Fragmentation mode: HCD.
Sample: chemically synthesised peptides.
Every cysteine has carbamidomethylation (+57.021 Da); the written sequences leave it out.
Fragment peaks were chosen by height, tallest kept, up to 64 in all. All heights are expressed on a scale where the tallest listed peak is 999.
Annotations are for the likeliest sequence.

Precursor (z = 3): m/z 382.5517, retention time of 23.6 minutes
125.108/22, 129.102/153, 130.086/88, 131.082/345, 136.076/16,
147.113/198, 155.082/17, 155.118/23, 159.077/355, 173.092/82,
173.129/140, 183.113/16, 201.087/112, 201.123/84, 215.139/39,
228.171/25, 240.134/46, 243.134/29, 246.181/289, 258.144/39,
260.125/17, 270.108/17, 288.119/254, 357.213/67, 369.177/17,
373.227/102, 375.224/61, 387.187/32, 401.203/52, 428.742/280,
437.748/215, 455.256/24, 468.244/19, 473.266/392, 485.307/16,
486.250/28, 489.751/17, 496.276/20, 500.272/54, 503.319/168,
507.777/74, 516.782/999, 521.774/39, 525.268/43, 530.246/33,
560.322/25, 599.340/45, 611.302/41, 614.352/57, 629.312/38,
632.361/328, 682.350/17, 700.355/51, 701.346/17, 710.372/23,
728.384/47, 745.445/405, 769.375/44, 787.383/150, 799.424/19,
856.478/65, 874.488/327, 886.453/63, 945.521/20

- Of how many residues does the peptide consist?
  10 residues.

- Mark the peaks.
  129.102 = y1-18; 130.086 = y1-17; 131.082 = SA-28 internal; 147.113 = y1; 159.077 = SA internal; 173.092 = AE-28 internal; 173.129 = a2; 183.113 = b2-18; 201.087 = AE internal; 201.123 = b2; 215.139 = EI-28 internal; 228.171 = y2-18; 240.134 = EK-18 internal; 243.134 = EI internal; 246.181 = y2; 258.144 = EK internal; 270.108 = SAE-18 internal; 288.119 = SAE internal; 357.213 = y3-18; 369.177 = EKE-18 internal; 373.227 = y6^2+; 375.224 = y3; 387.187 = EKE internal; 401.203 = b4; 428.742 = y7-18^2+; 437.748 = y7^2+; 473.266 = y8^2+; 485.307 = y4-18; 496.276 = b5-18; 500.272 = b9^2+; 503.319 = y4; 507.777 = y9-18^2+; 516.782 = y9^2+; 614.352 = y5-18; 632.361 = y5; 745.445 = y6; 856.478 = y7-18; 874.488 = y7; 945.521 = y8

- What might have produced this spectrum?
  LSAEIEKEVK
P(correct): 99%

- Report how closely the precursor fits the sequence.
  From the calculated m/z, 382.5519, an error of -0.6 ppm follows.

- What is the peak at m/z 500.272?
  At m/z 500.272 the ion is b9^2+, which denotes the first 9 residues (LSAEIEKEV), charge 2+.